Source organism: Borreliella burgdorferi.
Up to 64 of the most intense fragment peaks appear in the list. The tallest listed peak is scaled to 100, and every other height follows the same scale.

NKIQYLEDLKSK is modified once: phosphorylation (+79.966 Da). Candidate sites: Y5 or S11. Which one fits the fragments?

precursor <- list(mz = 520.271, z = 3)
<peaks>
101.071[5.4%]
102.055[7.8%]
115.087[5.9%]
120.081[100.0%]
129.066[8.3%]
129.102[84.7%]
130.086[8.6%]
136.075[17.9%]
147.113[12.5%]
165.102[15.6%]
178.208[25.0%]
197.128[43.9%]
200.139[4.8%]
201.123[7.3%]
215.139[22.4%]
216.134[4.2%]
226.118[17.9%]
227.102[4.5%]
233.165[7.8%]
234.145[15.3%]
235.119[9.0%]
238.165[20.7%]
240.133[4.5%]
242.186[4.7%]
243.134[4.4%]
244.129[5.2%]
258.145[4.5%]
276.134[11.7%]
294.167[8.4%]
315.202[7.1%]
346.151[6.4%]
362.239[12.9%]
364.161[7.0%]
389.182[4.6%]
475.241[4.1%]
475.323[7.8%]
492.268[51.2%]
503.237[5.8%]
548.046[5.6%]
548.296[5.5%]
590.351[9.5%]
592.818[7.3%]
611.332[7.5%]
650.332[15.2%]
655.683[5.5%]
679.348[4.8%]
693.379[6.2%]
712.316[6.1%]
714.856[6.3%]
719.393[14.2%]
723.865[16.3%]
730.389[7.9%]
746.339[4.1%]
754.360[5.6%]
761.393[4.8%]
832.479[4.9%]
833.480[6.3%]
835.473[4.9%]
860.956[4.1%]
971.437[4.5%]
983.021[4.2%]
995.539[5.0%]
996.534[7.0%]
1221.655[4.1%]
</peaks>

The modification must be on Y5, not on S11, to fit y2 at 234.145, y4^2+ at 238.165 and y6 at 719.393. The site of modification is Y5; the peptide is NKIQY(ph)LEDLKSK.

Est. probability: 99%
Annotation: 147.113 (y1), 234.145 (y2), 362.239 (y3), 475.323 (y4), 238.165 (y4^2+), 590.351 (y5), 719.393 (y6), 832.479 (y7), 364.161 (b5^2+), 129.102 (y1-H2O), 130.086 (y1-NH3), 216.134 (y2-H2O), 226.118 (b2-NH3), 101.071 (Q immonium), 102.055 (E immonium), 136.075 (Y immonium)